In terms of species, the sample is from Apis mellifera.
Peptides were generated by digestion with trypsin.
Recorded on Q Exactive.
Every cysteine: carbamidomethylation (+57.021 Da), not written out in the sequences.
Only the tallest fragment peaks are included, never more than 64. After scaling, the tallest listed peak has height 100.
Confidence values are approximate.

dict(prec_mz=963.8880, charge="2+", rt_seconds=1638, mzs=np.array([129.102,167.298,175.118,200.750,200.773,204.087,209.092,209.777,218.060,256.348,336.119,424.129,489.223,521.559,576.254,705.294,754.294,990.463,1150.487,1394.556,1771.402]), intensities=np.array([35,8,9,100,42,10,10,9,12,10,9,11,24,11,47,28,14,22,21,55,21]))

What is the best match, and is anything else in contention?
{"GCSDIDECTALESPCGR": 0.99}

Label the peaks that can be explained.
y1 (175.118), b2 (218.060), y4 (489.223), y5 (576.254), y6 (705.294), y9 (990.463), y10 (1150.487), y12 (1394.556)

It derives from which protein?
Uncharacterized protein LOC551170 isoform X1 (LOC551170, A0A7M7KZT6), residues 448 to 464.

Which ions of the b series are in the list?
b2.

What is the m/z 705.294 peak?
At m/z 705.294 the ion is y6, which denotes the last 6 residues (ESPCGR), charge 1+.

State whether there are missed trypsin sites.
Missed sites: 0.